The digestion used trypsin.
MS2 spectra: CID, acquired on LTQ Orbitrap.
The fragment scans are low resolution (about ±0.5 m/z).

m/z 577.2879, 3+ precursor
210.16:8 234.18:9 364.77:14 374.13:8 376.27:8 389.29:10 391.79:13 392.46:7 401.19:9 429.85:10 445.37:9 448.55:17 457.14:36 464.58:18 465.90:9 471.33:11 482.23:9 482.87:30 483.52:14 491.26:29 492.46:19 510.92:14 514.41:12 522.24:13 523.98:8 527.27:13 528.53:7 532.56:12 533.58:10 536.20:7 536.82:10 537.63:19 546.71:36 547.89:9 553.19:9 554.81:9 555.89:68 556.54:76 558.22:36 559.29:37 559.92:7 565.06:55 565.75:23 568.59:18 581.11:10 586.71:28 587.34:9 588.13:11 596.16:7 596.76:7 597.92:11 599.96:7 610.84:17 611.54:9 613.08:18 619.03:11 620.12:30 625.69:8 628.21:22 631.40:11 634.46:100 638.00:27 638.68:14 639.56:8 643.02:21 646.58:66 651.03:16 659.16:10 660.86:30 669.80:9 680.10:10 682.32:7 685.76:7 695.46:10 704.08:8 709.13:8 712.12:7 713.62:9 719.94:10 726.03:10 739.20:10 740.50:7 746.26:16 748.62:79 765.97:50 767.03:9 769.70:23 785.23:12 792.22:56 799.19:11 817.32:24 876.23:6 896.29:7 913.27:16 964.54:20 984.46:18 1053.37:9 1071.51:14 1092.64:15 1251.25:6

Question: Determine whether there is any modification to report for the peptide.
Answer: Yes, list oxidation on M9 and oxidation on M11.

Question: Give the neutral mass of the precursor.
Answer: 1728.842 Da, the result of (m/z minus 1.00728) times 3.

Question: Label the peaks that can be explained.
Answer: 234.18: y2 +SK; 491.26: y5 +VSA; 765.97: y7 +QM[+15.9949]; 913.27: y8 +M[+15.9949]; 457.14: y8(2+); 984.46: y9 +A; 1071.51: y10 +S; 536.20: y10(2+); 586.71: y11(2+) +T; 558.22: b5; 659.16: b6 +T; 746.26: b7 +S; 817.32: b8 +A; 964.54: b9 +M[+15.9949]; 482.87: b9(2+); 1092.64: b10 +Q; 546.71: b10(2+); 669.80: b12(2+) +M[+15.9949]V; 713.62: b13(2+) +S; 748.62: b14(2+) +A; 792.22: b15(2+) +S; 374.13: y4-H2O; 896.29: y8-NH3; 660.86: b12-H2O(2+); 620.12: b11(2+) or y6-H2O; 767.03: y7 isotope

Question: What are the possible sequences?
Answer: KTSQITSAM[+15.9949]QM[+15.9949]VSASK
Conf.: 0.99